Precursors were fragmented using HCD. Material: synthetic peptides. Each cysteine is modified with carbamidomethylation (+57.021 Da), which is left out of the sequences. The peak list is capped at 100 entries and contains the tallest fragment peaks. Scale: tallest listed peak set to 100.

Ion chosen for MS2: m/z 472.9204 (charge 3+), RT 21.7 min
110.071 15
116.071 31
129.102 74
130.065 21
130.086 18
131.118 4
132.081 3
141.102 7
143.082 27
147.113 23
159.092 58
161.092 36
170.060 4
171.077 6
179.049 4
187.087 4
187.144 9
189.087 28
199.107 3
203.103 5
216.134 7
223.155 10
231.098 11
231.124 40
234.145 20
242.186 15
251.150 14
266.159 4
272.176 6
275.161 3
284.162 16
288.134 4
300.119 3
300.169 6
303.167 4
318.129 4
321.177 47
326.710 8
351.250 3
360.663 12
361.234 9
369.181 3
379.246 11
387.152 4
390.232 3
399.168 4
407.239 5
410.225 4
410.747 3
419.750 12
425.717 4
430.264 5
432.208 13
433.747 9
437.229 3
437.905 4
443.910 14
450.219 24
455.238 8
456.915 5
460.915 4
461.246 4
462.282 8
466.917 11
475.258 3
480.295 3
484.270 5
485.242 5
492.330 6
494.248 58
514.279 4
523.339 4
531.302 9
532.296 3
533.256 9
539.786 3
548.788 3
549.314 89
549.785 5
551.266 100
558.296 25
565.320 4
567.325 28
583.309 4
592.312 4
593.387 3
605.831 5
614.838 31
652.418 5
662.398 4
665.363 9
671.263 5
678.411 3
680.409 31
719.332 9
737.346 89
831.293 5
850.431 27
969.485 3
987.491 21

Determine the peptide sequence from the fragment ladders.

The precursor m/z of 472.9204 at charge 3+ translates to a neutral mass of 1415.739 Da.

Reading the y ions from the C-terminus, with water plus a proton (19.018) as the start:
y1 147.113: +128.095 = K
y2 234.145: +87.032 = S
y3 321.177: +87.032 = S
y4 450.219: +129.042 = E
y5 551.266: +101.047 = T
y6 737.346: +186.080 = W
y7 850.431: +113.085 = L/I
y8 987.491: +137.060 = H
Subtract the last y ion from the whole peptide (MH+): 429.26 = residues left unassigned

b series, read from the N-terminus, beginning at a proton (1.007):
b2 189.087: +188.080 = maybe G + M, or S + T; order not shown
b4 430.264: +241.177 = maybe K + L/I; order not shown
b5 567.325: +137.061 = H
b6 680.409: +113.084 = L/I

Partial sequence: [188.080 Da][241.177 Da]HLWTESSK. Read L as L or I.

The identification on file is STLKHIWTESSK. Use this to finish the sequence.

- ST: calculated 188.080, observed 188.080
- LK: calculated 241.179, observed 241.177
The peptide's calculated mass is 1415.741 Da.

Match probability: 99%
Fragment annotation:
110.071,H immonium
129.102,y1-18
130.086,y1-17
147.113,y1
159.092,W immonium
161.092,y3^2
171.077,b2-18
189.087,b2
203.103,int TE-28
216.134,y2-18
223.155,int HI-28
231.098,int TE
234.145,y2
242.186,int LK
251.150,int HI
266.159,int KH
272.176,int IW-28
275.161,b5-18^2
284.162,b5^2
288.134,int WT
300.119,int TES-18
300.169,int IW
303.167,y3-18
318.129,int TES
321.177,y3
360.663,y6-17^2
379.246,int LKH
410.225,y10^3
425.717,y7^2
430.264,b4
432.208,y4-18
433.747,b7^2
437.229,int HIW
443.910,y11^3
450.219,y4
466.917,prec-18^3
480.295,int TLKH
484.270,b8^2
485.242,y8-18^2
492.330,int LKHI
494.248,y8^2
533.256,y5-18
539.786,b9-18^2
548.788,b9^2
549.314,b5-18
549.785,y9-17^2
551.266,y5
558.296,y9^2
567.325,b5
583.309,b10-18^2
592.312,b10^2
605.831,y10-18^2
614.838,y10^2
652.418,a6
662.398,b6-18
665.363,y11^2
680.409,b6
719.332,y6-18
737.346,y6
850.431,y7
969.485,y8-18
987.491,y8